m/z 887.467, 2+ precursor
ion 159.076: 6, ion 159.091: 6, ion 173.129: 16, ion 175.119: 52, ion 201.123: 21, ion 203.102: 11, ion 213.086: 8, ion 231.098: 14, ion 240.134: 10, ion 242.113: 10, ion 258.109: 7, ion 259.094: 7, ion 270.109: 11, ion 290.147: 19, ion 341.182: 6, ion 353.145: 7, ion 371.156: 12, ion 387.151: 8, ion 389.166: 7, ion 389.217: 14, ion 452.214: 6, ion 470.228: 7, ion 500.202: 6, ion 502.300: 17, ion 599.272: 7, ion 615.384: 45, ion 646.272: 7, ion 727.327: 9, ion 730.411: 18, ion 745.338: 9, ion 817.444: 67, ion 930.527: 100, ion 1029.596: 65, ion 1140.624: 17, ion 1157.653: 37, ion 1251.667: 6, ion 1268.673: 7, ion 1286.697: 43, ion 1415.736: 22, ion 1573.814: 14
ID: VTGTEEQVLSDILVDR
Probability correct: 99%
PTMs: none
Monoisotopic mass: 1772.9156 Da
Explained intensity: 90%
Bonds covered: 13 of 15
Precursor neutral mass: 1772.919 Da
Order not fixed by the main ion series: V1-T2, G3-T4
Peak assignments:
ion 159.076: 6 [int TG], ion 159.091: 6 [?], ion 173.129: 16 [a2], ion 175.119: 52 [y1], ion 201.123: 21 [b2], ion 203.102: 11 [int TE-CO], ion 213.086: 8 [int TE-H2O], ion 231.098: 14 [int TE], ion 240.134: 10 [b3-H2O], ion 242.113: 10 [?], ion 258.109: 7 [int EQ], ion 259.094: 7 [int EE], ion 270.109: 11 [?], ion 290.147: 19 [y2], ion 341.182: 6 [b4-H2O], ion 353.145: 7 [?], ion 371.156: 12 [?], ion 387.151: 8 [int EEQ], ion 389.166: 7 [int TGTE], ion 389.217: 14 [y3], ion 452.214: 6 [?], ion 470.228: 7 [b5-H2O], ion 500.202: 6 [?], ion 502.300: 17 [y4], ion 599.272: 7 [b6-H2O], ion 615.384: 45 [y5], ion 646.272: 7 [?], ion 727.327: 9 [b7-H2O], ion 730.411: 18 [y6], ion 745.338: 9 [b7], ion 817.444: 67 [y7], ion 930.527: 100 [y8], ion 1029.596: 65 [y9], ion 1140.624: 17 [y10-NH3], ion 1157.653: 37 [y10], ion 1251.667: 6 [?], ion 1268.673: 7 [?], ion 1286.697: 43 [y11], ion 1415.736: 22 [y12], ion 1573.814: 14 [y14]

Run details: Sample details: organism: Pseudodiploria strigosa; material: coral nubbin (tissue with skeleton). The enzyme used for digestion was trypsin. Spectra were acquired on Orbitrap Fusion Lumos.